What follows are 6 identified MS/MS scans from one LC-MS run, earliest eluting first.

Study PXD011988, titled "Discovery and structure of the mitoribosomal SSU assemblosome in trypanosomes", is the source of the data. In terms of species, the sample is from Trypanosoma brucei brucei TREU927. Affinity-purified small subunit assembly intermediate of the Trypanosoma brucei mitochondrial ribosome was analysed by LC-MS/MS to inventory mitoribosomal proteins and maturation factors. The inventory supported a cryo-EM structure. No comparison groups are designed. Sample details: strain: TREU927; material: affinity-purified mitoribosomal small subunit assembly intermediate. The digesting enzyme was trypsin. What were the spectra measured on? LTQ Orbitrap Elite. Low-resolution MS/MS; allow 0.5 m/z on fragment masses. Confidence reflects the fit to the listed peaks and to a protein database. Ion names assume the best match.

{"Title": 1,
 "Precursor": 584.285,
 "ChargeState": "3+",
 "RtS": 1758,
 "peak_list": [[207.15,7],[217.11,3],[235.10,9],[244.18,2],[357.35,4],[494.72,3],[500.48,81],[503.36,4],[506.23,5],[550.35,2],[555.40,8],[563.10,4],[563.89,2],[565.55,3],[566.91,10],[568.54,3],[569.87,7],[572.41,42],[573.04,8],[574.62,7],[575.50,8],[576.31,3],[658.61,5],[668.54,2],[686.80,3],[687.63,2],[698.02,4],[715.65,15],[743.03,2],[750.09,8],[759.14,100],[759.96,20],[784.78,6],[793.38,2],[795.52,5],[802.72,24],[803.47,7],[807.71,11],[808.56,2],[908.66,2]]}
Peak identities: 244.18 -> y2 | 357.35 -> y3 | 658.61 -> y11(2+) | 686.80 -> y12(2+) | 715.65 -> y13(2+) | 759.14 -> y14(2+) | 235.10 -> b2 | 698.02 -> b13(2+) | 750.09 -> y14-H2O(2+) | 500.48 -> y14-H2O(3+) | 217.11 -> b2-H2O | 207.15 -> a2 | 802.72 -> y15(2+) or b15(2+)
Peptide candidates:
* FSSGGEAMREVQDIPK (confidence 99%)

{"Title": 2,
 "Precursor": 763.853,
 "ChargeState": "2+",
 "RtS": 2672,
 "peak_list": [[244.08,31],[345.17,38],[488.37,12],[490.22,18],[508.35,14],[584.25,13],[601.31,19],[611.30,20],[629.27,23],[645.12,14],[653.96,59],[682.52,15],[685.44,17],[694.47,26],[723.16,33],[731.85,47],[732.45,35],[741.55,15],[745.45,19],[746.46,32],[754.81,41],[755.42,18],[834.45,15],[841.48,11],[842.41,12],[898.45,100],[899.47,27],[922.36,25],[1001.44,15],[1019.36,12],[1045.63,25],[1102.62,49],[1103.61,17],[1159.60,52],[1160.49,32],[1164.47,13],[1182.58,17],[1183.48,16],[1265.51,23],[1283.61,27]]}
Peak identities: 244.08 -> y2 | 345.17 -> y3 | 508.35 -> y4 | 694.47 -> y6 | 841.48 -> y7 | 898.45 -> y8 | 1045.63 -> y9 | 1102.62 -> y10 | 1159.60 -> y11 | 653.96 -> y12(2+) | 682.52 -> y13(2+) | 629.27 -> b6 | 1019.36 -> b10 | 1182.58 -> b11 | 1283.61 -> b12 | 490.22 -> y4-H2O | 611.30 -> b6-H2O | 1001.44 -> b10-H2O | 1164.47 -> b11-H2O | 1265.51 -> b12-H2O | 601.31 -> a6 | 754.81 -> parent-H2O(2+) | 899.47 -> y8+i | 1103.61 -> y10+i | 1160.49 -> y11+i | 1183.48 -> b11+i
Peptide candidates:
* YGFGGFGM[+15.9949]SVYTPK (confidence 99%)

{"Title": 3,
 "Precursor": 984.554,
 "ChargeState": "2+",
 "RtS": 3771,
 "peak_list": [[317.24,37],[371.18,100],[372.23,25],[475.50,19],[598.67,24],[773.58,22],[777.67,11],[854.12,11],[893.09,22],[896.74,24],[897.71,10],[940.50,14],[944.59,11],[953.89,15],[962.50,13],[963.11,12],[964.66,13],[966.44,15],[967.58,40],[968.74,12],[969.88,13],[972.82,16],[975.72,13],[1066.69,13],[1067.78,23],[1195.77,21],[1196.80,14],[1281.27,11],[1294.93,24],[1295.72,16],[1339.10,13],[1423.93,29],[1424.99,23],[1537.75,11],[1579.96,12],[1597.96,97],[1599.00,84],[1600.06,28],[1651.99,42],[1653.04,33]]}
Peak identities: 317.24 -> y3 | 773.58 -> y7 | 1597.96 -> y15 | 371.18 -> b3 | 896.74 -> b8 | 967.58 -> b9 | 1066.69 -> b10 | 1195.77 -> b11 | 598.67 -> b11(2+) | 1294.93 -> b12 | 1423.93 -> b13 | 1651.99 -> b15 | 1579.96 -> y15-H2O | 777.67 -> b7-H2O | 975.72 -> parent-H2O(2+) | 372.23 -> b3+i | 897.71 -> b8+i | 968.74 -> b9+i | 1196.80 -> b11+i | 1424.99 -> b13+i | 1599.00 -> y15+i | 1653.04 -> b15+i
Peptide candidates:
* RVDPLTLTAVEVEIDGIK (confidence 90%)

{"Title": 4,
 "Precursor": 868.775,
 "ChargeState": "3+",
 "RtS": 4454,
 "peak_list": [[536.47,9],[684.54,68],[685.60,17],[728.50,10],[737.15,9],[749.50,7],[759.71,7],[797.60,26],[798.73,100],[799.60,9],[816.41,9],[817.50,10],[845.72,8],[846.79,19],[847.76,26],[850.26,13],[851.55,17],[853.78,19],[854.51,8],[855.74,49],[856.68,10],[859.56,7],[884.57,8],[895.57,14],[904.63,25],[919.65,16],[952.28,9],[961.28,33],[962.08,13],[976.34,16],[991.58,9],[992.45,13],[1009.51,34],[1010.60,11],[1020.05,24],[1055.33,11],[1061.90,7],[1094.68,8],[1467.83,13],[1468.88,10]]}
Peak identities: 684.54 -> y6 | 797.60 -> y7 | 798.73 -> y14(2+) | 855.74 -> y15(2+) | 919.65 -> y16(2+) | 976.34 -> y17(2+) | 1020.05 -> y18(2+) | 1055.33 -> y19(2+) | 904.63 -> b16(2+) | 961.28 -> b17(2+) | 851.55 -> y8-NH3 | 749.50 -> b7-H2O | 991.58 -> b9-H2O | 992.45 -> b9-NH3 | 952.28 -> b17-H2O(2+) | 895.57 -> b8 or b16-H2O(2+) | 1009.51 -> b9 or b18(2+) | 685.60 -> y6+i
Peptide candidates:
* SC[+57.0215]TFASLQNPPEEQFALPSVLLR (confidence 90%)

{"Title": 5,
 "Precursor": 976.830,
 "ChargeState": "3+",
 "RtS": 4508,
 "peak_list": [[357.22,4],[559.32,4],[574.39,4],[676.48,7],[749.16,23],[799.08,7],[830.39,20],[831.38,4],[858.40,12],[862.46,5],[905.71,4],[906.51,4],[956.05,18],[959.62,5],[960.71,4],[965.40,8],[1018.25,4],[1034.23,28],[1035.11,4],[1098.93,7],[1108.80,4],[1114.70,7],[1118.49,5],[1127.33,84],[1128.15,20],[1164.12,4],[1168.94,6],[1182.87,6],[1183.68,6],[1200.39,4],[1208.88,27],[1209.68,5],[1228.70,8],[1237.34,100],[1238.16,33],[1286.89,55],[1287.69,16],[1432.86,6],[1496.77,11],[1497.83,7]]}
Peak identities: 830.39 -> y6 | 1496.77 -> y12 | 749.16 -> y12(2+) | 905.71 -> y15(2+) | 956.05 -> y16(2+) | 1034.23 -> y18(2+) | 1127.33 -> y20(2+) | 1208.88 -> y21(2+) | 1237.34 -> y22(2+) | 1286.89 -> y23(2+) | 858.40 -> y23(3+) | 357.22 -> b4 | 676.48 -> b7 | 862.46 -> b9 | 1432.86 -> b15 | 831.38 -> y6+i | 1497.83 -> y12+i
Peptide candidates:
* LSGVVGYGEGVTDVVPAFHTLPWGEWR (confidence 90%)

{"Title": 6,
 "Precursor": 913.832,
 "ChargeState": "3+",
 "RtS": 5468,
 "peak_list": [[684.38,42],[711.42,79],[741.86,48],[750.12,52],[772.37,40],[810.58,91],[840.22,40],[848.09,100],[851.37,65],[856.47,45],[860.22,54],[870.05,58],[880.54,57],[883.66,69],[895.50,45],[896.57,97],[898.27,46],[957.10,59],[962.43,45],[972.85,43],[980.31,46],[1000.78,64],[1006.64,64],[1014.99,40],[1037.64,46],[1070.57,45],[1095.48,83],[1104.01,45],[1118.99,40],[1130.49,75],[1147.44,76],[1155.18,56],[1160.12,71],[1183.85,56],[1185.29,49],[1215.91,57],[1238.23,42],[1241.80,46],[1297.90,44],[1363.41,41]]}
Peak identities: 711.42 -> y6 | 810.58 -> y7 | 1037.64 -> y10 | 1241.80 -> y12 | 870.05 -> y17(2+) | 750.12 -> b15(2+) | 880.54 -> b18(2+) | 1095.48 -> b22(2+) | 1215.91 -> b25(2+) or b12
Peptide candidates:
* RLGNFGDIAGLTALVGFGGLVC[+57.0215]AGLYK (confidence 90%)